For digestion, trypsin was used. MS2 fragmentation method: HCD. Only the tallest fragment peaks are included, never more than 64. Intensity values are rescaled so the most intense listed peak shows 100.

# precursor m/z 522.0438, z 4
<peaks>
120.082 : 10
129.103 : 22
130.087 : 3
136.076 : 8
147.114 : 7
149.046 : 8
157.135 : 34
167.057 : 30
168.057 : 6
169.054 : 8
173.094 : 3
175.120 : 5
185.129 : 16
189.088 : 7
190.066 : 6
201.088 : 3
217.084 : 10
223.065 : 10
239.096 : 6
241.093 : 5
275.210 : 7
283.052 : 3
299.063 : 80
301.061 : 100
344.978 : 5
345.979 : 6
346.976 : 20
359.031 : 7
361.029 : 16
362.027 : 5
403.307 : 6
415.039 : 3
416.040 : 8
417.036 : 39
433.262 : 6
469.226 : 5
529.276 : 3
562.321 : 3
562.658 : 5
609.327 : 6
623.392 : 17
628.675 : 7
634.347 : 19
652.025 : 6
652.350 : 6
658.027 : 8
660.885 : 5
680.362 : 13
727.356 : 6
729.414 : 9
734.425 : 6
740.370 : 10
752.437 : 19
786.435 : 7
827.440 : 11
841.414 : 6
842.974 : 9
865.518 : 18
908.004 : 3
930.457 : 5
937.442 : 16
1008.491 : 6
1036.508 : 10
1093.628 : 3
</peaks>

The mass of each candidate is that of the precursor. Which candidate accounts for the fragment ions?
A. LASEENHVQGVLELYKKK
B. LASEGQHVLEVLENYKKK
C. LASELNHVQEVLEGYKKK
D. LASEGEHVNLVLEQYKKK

Answer: C
Count of matched b and y ions: 9 for A, 8 for B, 16 for C and 10 for D.

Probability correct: 99%
Labelled peaks: 147.114: y1, 275.210: y2, 403.307: y3, 623.392: y5, 752.437: y6, 865.518: y7, 433.262: y7^2+, 1093.628: y9, 660.885: y11^2+, 729.414: y12^2+, 786.435: y13^2+, 842.974: y14^2+, 562.321: y14^3+, 634.347: y16^3+, 658.027: y17^3+, 185.129: b2, 129.103: y1-H2O, 130.087: y1-NH3, 734.425: y6-H2O, 157.135: a2, 136.076: Imm-Y, 562.658: y14^3+ iso1